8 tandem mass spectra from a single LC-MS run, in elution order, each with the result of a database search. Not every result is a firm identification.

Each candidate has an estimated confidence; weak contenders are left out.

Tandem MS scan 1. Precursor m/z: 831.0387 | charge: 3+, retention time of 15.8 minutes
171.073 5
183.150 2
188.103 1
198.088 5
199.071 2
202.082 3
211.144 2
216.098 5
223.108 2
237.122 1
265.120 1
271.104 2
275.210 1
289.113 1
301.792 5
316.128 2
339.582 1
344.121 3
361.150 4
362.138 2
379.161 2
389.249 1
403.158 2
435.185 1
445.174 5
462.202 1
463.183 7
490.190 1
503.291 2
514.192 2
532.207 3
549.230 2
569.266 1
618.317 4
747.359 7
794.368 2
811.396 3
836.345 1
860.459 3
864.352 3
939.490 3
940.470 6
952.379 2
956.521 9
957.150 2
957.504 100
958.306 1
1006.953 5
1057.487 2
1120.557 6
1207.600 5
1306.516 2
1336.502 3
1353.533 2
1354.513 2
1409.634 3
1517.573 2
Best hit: QSYTSSNNSNSNSYPLEN[Deamidated]NNKK (probable); QSYTSSNNSNSNSYPLENN[Deamidated]NKK (unlikely)
Positional isomers that this scan does not fully resolve.
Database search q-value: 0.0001
Order not fixed by the main ion series: Q1-S2, T4-N12
Annotation, assuming the first:
171.073 5 ?
183.150 2 int PL-CO
188.103 1 a(2)
198.088 5 b(2)-H2O
199.071 2 b(2)-NH3
202.082 3 int SN
211.144 2 int PL
216.098 5 b(2)
223.108 2 ?
237.122 1 int YT-CO
265.120 1 int YT
271.104 2 int SSN-H2O
275.210 1 y(2)
289.113 1 int SSN
301.792 5 ?
316.128 2 int SNN
339.582 1 ?
344.121 3 int N[Deamidated]NN
361.150 4 b(3)-H2O
362.138 2 b(3)-NH3
379.161 2 b(3)
389.249 1 y(3)
403.158 2 int SSNN
435.185 1 ?
445.174 5 ?
462.202 1 b(4)-H2O
463.183 7 b(4)-NH3
490.190 1 ?
503.291 2 y(4)
514.192 2 ?
532.207 3 ?
549.230 2 b(5)-H2O
569.266 1 ?
618.317 4 y(5)
747.359 7 y(6)
794.368 2 ?
811.396 3 ?
836.345 1 ?
860.459 3 y(7)
864.352 3 b(8)-H2O
939.490 3 y(8)-H2O
940.470 6 y(8)-NH3
952.379 2 b(9)-NH3
956.521 9 ?
957.150 2 ?
957.504 100 y(8)
958.306 1 ?
1006.953 5 ?
1057.487 2 ?
1120.557 6 y(9)
1207.600 5 y(10)
1306.516 2 ?
1336.502 3 ?
1353.533 2 b(13)-H2O
1354.513 2 b(13)-NH3
1409.634 3 ?
1517.573 2 b(14)-NH3

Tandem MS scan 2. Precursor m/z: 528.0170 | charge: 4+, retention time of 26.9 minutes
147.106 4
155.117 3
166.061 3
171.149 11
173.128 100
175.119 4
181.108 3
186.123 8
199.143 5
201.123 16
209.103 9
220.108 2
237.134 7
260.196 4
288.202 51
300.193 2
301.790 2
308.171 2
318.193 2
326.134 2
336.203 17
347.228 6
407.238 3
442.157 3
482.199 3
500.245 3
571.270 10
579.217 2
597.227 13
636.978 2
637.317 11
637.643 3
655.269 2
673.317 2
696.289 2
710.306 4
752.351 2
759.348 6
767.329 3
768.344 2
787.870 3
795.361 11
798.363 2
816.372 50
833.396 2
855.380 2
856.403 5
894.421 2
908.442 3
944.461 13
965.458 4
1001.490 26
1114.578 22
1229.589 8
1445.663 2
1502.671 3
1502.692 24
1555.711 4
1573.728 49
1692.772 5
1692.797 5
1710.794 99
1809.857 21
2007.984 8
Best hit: TVVVHAGTDDLGKGGN[Ammonia-loss]EESLK (likely)
Annotation:
147.106 4 ?
155.117 3 ?
166.061 3 ?
171.149 11 int VV-CO
173.128 100 a(2)
175.119 4 ?
181.108 3 int HA-CO
186.123 8 int GK
199.143 5 int VV
201.123 16 b(2)
209.103 9 int HA
220.108 2 ?
237.134 7 int VH
260.196 4 y(2)
288.202 51 ?
300.193 2 b(3)
301.790 2 ?
308.171 2 int VHA
318.193 2 ?
326.134 2 ?
336.203 17 int VVH
347.228 6 y(3)
407.238 3 int VVHA
442.157 3 ?
482.199 3 ?
500.245 3 ?
571.270 10 ?
579.217 2 ?
597.227 13 ?
636.978 2 y(19)³⁺
637.317 11 ?
637.643 3 ?
655.269 2 ?
673.317 2 ?
696.289 2 ?
710.306 4 ?
752.351 2 ?
759.348 6 y(7)
767.329 3 ?
768.344 2 ?
787.870 3 ?
795.361 11 ?
798.363 2 y(8)-H2O
816.372 50 y(8)
833.396 2 ?
855.380 2 ?
856.403 5 ?
894.421 2 ?
908.442 3 ?
944.461 13 y(9)
965.458 4 ?
1001.490 26 y(10)
1114.578 22 y(11)
1229.589 8 y(12)
1445.663 2 y(14)
1502.671 3 ?
1502.692 24 y(15)
1555.711 4 y(16)-H2O
1573.728 49 y(16)
1692.772 5 y(17)-H2O
1692.797 5 ?
1710.794 99 y(17)
1809.857 21 y(18)
2007.984 8 y(20)

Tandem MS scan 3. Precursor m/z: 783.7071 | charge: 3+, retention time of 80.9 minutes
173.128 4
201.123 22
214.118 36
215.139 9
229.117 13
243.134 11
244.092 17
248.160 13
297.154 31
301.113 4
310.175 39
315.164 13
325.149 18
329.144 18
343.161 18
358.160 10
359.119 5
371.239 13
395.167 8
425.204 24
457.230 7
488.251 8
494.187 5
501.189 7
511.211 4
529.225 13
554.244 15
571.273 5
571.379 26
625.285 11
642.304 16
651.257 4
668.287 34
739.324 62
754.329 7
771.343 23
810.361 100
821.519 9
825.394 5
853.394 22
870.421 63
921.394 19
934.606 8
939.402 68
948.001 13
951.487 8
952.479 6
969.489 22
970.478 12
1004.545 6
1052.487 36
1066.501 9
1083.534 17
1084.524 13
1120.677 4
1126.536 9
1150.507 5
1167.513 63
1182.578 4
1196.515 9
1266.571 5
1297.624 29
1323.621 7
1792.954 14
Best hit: AN[Deamidated]NLDIEVVNVDLEAANEDYK (likely); ANN[Deamidated]LDIEVVNVDLEAANEDYK (unlikely)
Positional isomers that this scan does not fully resolve.
Annotation, assuming the first:
173.128 4 ?
201.123 22 int LD-CO
214.118 36 int VN
215.139 9 int IE-CO
229.117 13 int LD
243.134 11 int IE
244.092 17 int NE
248.160 13 ?
297.154 31 ?
301.113 4 b(3)
310.175 39 y(2)
315.164 13 ?
325.149 18 ?
329.144 18 int NVD
343.161 18 int N[Deamidated]NL
358.160 10 int DIE
359.119 5 int NED
371.239 13 ?
395.167 8 ?
425.204 24 y(3)
457.230 7 int DIEV
488.251 8 ?
494.187 5 ?
501.189 7 ?
511.211 4 b(5)-H2O
529.225 13 b(5)
554.244 15 y(4)
571.273 5 ?
571.379 26 ?
625.285 11 b(6)-NH3
642.304 16 b(6)
651.257 4 y(5)-NH3
668.287 34 y(5)
739.324 62 y(6)
754.329 7 b(7)-NH3
771.343 23 b(7)
810.361 100 y(7)
821.519 9 ?
825.394 5 ?
853.394 22 b(8)-NH3
870.421 63 b(8)
921.394 19 y(8)-H2O
934.606 8 ?
939.402 68 y(8)
948.001 13 ?
951.487 8 ?
952.479 6 ?
969.489 22 b(9)
970.478 12 ?
1004.545 6 ?
1052.487 36 y(9)
1066.501 9 b(10)-NH3
1083.534 17 b(10)
1084.524 13 ?
1120.677 4 ?
1126.536 9 ?
1150.507 5 ?
1167.513 63 y(10)
1182.578 4 ?
1196.515 9 ?
1266.571 5 y(11)
1297.624 29 b(12)
1323.621 7 ?
1792.954 14 ?

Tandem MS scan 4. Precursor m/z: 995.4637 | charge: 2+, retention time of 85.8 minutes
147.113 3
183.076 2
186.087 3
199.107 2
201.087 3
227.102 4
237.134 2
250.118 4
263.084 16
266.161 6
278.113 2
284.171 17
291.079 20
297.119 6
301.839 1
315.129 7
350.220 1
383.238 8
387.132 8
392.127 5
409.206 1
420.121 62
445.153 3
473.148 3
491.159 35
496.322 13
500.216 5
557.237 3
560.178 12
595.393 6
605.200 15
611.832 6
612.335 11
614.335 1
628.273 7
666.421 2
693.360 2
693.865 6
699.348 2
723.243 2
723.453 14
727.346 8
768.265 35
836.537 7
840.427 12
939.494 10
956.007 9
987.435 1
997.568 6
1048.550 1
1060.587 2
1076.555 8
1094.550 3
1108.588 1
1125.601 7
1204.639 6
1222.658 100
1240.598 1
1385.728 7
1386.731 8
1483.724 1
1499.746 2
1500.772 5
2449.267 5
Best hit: C[Pyro-carbamidomethyl]FEANYPEC[Carbamidomethyl]LGAVLVHK (likely)
Annotation:
147.113 3 y(1)
183.076 2 int EA-H2O
186.087 3 int AN
199.107 2 int PE-CO
201.087 3 int EA
227.102 4 int PE
237.134 2 int VH
250.118 4 int NY-CO
263.084 16 a(2)
266.161 6 y(2)-H2O
278.113 2 int NY
284.171 17 y(2)
291.079 20 b(2)
297.119 6 int EAN-H2O
301.839 1 ?
315.129 7 int EAN
350.220 1 int LVH
383.238 8 y(3)
387.132 8 int PEC[Carbamidomethyl]
392.127 5 a(3)
409.206 1 ?
420.121 62 b(3)
445.153 3 ?
473.148 3 b(4)-H2O
491.159 35 b(4)
496.322 13 y(4)
500.216 5 int PEC[Carbamidomethyl]L
557.237 3 int PEC[Carbamidomethyl]LG
560.178 12 ?
595.393 6 y(5)
605.200 15 b(5)
611.832 6 y(11)²⁺
612.335 11 ?
614.335 1 ?
628.273 7 int PEC[Carbamidomethyl]LGA
666.421 2 y(6)
693.360 2 y(12)²⁺
693.865 6 ?
699.348 2 ?
723.243 2 ?
723.453 14 y(7)
727.346 8 ?
768.265 35 b(6)
836.537 7 y(8)
840.427 12 ?
939.494 10 ?
956.007 9 ?
987.435 1 ?
997.568 6 ?
1048.550 1 ?
1060.587 2 ?
1076.555 8 ?
1094.550 3 ?
1108.588 1 y(10)-NH3
1125.601 7 y(10)
1204.639 6 y(11)-H2O
1222.658 100 y(11)
1240.598 1 ?
1385.728 7 y(12)
1386.731 8 y(12) 13C
1483.724 1 ?
1499.746 2 y(13)
1500.772 5 ?
2449.267 5 ?

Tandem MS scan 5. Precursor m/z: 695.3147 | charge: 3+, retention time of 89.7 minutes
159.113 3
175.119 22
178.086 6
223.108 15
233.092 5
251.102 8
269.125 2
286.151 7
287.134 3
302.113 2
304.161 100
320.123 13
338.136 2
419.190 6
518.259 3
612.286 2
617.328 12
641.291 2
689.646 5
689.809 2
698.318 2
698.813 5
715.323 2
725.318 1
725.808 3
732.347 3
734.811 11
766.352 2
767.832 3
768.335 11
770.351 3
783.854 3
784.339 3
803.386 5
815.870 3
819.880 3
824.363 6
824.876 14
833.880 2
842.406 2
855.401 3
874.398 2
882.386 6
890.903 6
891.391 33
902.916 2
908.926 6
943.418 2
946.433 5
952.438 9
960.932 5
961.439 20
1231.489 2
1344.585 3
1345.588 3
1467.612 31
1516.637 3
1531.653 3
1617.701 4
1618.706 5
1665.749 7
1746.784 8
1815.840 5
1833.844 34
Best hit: unidentified

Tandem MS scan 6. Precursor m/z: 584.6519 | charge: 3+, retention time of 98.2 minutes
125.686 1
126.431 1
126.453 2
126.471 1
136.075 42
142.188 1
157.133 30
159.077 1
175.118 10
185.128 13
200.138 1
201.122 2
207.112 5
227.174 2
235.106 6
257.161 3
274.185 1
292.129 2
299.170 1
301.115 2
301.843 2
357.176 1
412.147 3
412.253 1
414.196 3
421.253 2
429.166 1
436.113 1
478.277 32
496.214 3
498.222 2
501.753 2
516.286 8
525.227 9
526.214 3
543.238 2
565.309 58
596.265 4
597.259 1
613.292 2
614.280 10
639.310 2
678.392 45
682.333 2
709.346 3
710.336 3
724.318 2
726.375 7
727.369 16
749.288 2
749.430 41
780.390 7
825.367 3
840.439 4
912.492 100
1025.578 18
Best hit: AIQGEN[Deamidated]IIYALSGFVR (likely); AIQ[Deamidated]GENIIYALSGFVR (unlikely)
Positional isomers that this scan does not fully resolve.
Annotation, assuming the first:
125.686 1 ?
126.431 1 ?
126.453 2 ?
126.471 1 ?
136.075 42 Y immonium
142.188 1 ?
157.133 30 a(2)
159.077 1 ?
175.118 10 y(1)
185.128 13 b(2)
200.138 1 ?
201.122 2 int LS
207.112 5 int YA-CO
227.174 2 int II
235.106 6 int YA
257.161 3 y(2)-NH3
274.185 1 y(2)
292.129 2 int SGF
299.170 1 int IQG
301.115 2 ?
301.843 2 ?
357.176 1 ?
412.147 3 ?
412.253 1 ?
414.196 3 ?
421.253 2 y(3)
429.166 1 ?
436.113 1 ?
478.277 32 y(4)
496.214 3 ?
498.222 2 ?
501.753 2 ?
516.286 8 ?
525.227 9 ?
526.214 3 ?
543.238 2 ?
565.309 58 y(5)
596.265 4 b(6)-H2O
597.259 1 ?
613.292 2 ?
614.280 10 b(6)
639.310 2 ?
678.392 45 y(6)
682.333 2 ?
709.346 3 b(7)-H2O
710.336 3 b(7)-NH3
724.318 2 ?
726.375 7 ?
727.369 16 b(7)
749.288 2 ?
749.430 41 y(7)
780.390 7 ?
825.367 3 ?
840.439 4 b(8)
912.492 100 y(8)
1025.578 18 y(9)

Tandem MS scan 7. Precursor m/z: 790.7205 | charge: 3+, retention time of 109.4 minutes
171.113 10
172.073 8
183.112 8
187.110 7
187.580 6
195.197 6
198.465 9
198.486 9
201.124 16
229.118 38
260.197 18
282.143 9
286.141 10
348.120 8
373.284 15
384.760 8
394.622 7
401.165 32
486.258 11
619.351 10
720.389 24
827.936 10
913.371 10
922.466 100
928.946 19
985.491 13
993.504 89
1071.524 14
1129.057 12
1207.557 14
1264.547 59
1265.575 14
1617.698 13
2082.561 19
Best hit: unknown

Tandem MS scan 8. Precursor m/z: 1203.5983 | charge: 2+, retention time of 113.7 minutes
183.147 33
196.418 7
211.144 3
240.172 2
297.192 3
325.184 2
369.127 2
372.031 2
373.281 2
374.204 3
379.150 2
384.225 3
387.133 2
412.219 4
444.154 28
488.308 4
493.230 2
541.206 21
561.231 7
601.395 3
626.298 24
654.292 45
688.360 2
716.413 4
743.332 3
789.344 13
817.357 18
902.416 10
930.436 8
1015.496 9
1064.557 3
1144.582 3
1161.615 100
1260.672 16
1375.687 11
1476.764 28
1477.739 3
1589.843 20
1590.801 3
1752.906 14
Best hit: C[Pyro-carbamidomethyl]VSGGPIYITDVPGQYDLDLIK (likely)
Annotation:
183.147 33 ?
196.418 7 ?
211.144 3 int PI
240.172 2 ?
297.192 3 ?
325.184 2 int GGPI
369.127 2 b(4)-H2O
372.031 2 ?
373.281 2 y(3)
374.204 3 ?
379.150 2 ?
384.225 3 ?
387.133 2 b(4)
412.219 4 ?
444.154 28 b(5)
488.308 4 y(4)
493.230 2 int YITD
541.206 21 b(6)
561.231 7 int PGQYD
601.395 3 y(5)
626.298 24 a(7)
654.292 45 b(7)
688.360 2 y(12)²⁺
716.413 4 y(6)
743.332 3 ?
789.344 13 ?
817.357 18 b(8)
902.416 10 ?
930.436 8 b(9)
1015.496 9 ?
1064.557 3 y(9)
1144.582 3 y(10)-NH3
1161.615 100 y(10)
1260.672 16 y(11)
1375.687 11 ?
1476.764 28 y(13)
1477.739 3 ?
1589.843 20 y(14)
1590.801 3 ?
1752.906 14 y(15)

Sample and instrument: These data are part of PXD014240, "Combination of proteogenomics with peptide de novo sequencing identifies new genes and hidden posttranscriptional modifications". This sample is of Sordaria macrospora origin. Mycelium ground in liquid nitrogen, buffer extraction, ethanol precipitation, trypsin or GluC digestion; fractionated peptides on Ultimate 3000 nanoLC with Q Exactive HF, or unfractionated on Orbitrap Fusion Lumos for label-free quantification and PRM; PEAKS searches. Conditions of this sample: strain: R19027 (wild type); genotype: wild type; genome: PRJNA391581; material: mycelium; time: 7 days; medium: BMM liquid medium; method: trypsin digestion, pH 8. The enzyme used for digestion was trypsin.